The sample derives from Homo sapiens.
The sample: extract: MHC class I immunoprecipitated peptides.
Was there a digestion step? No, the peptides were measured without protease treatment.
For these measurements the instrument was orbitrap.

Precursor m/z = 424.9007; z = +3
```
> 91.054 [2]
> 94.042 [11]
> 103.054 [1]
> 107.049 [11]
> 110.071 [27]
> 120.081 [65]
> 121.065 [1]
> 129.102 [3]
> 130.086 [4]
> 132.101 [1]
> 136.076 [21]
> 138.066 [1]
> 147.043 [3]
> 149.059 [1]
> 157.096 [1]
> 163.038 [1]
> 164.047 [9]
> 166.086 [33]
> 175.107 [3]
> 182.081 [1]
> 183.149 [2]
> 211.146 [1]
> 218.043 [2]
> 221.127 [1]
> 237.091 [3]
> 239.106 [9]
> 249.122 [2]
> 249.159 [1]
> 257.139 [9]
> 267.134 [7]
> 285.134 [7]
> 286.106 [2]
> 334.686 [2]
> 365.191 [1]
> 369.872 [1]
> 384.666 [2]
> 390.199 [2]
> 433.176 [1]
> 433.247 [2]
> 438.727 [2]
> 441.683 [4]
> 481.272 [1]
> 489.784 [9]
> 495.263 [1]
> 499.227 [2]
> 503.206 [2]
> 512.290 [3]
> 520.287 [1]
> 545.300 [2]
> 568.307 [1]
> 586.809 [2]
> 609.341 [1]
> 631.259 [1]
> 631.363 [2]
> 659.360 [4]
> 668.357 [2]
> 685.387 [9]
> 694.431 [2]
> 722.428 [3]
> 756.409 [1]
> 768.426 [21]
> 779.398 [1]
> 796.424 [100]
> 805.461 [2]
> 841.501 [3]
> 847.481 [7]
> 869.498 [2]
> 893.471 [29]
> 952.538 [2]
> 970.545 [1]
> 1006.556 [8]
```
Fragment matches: 110.071 [Imm-H], 120.081 [Imm-F], 166.086 [y1], 183.149 [int. PL-28], 211.146 [int. PL], 249.122 [y2-18], 257.139 [a2], 267.134 [y2], 285.134 [b2], 334.686 [b5^2], 390.199 [b6-17^2], 438.727 [b7-17^2], 495.263 [b8-17^2], 512.290 [int. LRNQ], 545.300 [b9-18^2], 568.307 [y9^2], 668.357 [b5], 768.426 [a6], 779.398 [b6-17], 796.424 [b6], 893.471 [b7], 970.545 [y8-18], 1006.556 [b8]
Likeliest peptide: HFLRNQPLTF (confident, 99%)
Precursor mass error: +2.2 ppm
Explained intensity: 67%
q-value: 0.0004
Taxon: Homo sapiens
Residues the ladder does not order: L3-N5